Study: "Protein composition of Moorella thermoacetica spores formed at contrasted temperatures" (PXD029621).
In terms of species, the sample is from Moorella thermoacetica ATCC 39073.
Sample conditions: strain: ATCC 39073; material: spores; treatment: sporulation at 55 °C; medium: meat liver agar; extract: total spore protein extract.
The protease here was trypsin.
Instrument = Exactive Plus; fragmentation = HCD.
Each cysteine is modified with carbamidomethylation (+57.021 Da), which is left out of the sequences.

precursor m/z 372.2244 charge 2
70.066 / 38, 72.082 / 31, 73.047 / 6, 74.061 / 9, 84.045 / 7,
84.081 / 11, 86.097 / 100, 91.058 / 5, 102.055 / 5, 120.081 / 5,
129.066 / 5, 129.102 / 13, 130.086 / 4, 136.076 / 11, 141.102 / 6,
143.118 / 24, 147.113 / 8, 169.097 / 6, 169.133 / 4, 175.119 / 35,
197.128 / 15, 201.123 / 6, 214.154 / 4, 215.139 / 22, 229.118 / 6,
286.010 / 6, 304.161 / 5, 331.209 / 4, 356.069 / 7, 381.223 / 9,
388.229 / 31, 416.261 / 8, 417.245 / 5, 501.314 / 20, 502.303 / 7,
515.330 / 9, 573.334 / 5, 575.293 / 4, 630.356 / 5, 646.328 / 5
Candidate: LDVAAVR
Confidence: likely
Other contenders: EILGGVR [long shot]
Neutral mass: 742.434 Da
Annotated peaks for the first candidate:
imm(V) 72.082
imm(L/I) 86.097
y1 175.119
a2 201.123
b2 229.118
y4 416.261
y5 515.330
y6 630.356